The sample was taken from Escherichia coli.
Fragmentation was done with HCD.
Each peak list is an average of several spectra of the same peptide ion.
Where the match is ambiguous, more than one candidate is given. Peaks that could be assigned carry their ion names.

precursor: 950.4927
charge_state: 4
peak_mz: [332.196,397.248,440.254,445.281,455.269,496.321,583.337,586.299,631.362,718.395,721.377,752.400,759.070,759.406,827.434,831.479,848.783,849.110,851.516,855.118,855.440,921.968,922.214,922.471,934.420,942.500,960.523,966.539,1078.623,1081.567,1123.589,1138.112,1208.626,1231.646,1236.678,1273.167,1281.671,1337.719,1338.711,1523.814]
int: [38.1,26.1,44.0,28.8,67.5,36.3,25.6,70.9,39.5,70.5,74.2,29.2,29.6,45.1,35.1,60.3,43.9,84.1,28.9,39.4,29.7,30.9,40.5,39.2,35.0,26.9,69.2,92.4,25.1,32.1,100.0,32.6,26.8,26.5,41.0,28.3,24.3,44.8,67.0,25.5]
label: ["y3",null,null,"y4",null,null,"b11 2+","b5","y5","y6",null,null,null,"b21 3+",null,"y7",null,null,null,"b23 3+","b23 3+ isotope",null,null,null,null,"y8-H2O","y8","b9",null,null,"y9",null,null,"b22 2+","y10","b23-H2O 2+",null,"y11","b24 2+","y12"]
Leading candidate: SLNRDPLGLKADN[Deamidated]LPFHGTDIWTLYELSWLNAK
Confidence: 90%
Mods: deamidation on N13
Elemental formula: C175H264N44O51
Bonds covered: 13 of 32
Residues whose order the peaks leave open: S1-D5, P6-L9, K10-A11, D12-I21, N31-K33